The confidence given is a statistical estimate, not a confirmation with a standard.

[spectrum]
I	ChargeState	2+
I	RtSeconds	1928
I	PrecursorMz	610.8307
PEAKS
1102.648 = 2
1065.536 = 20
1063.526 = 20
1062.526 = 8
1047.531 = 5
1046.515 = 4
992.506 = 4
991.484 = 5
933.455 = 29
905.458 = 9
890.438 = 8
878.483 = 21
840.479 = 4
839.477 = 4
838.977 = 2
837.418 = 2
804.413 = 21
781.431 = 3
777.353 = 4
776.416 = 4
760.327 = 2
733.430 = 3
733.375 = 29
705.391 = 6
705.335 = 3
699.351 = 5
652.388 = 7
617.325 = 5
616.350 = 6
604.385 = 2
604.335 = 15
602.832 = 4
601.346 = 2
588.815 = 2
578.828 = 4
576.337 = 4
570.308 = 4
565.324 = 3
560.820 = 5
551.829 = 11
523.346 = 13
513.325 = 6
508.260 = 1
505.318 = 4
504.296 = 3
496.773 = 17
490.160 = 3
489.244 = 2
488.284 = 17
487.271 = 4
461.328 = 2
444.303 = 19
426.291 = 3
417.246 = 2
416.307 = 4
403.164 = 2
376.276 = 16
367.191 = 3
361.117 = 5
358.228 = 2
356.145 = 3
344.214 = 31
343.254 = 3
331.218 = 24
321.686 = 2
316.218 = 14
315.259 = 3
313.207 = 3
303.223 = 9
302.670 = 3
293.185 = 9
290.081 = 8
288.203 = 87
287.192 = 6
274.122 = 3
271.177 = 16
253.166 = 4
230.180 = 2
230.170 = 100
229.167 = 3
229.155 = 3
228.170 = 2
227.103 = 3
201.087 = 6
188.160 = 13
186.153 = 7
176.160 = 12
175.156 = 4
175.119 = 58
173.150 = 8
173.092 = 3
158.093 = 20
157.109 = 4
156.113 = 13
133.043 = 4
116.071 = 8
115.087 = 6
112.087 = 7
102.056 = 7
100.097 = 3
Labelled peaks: 175.119 (y1 +R); 288.203 (y2 +L); 417.246 (y3 +E); 488.284 (y4 +A); 617.325 (y5 +E); 777.353 (y6 +C(cam)); 890.438 (y7 +I); 331.218 (b1 +(tmt)-T); 444.303 (b2 +I); 604.335 (b3 +C(cam)); 733.375 (b4 +E); 804.413 (b5 +A); 933.455 (b6 +E); 157.109 (y1-H2O); 158.093 (y1-NH3); 271.177 (y2-NH3); 760.327 (y6-NH3); 426.291 (b2-H2O); 303.223 (a1); 416.307 (a2); 576.337 (a3); 776.416 (a5); 905.458 (a6); 361.117 (internal C(cam)EA); 403.164 (internal IC(cam)E); 490.160 (internal C(cam)EAE); 102.056 (immonium E); 112.087 (immonium R-NH3); 133.043 (immonium C(cam)); 230.170 (cleaved tag)
Top candidate: (tmt)-TIC(cam)EAELR (confident, 99%)
Modified residues: a TMT 6/10/11-plex tag on the N-terminus and carbamidomethylation on C3; Chemical formula: C48[13C]4H90N13[15N]O17S; Mass error: +2.9 ppm; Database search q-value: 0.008; Species: Mus musculus; Neutral mass: 1219.647 Da; Cleavage: one end was not made by the enzyme

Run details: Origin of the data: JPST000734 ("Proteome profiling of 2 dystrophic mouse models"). Sample source (organism): Mus musculus. The sample: strain: C57BL/6 background; material: tibialis anterior muscle; health: mixed: healthy and Duchenne muscular dystrophy models; time: 16 weeks of age; multiplexed genotypes: wild type, mdx, mdx52 (3 mice each); fraction: IEF fraction 50. For digestion, trypsin was used. MS2 spectra: HCD, acquired on Q Exactive.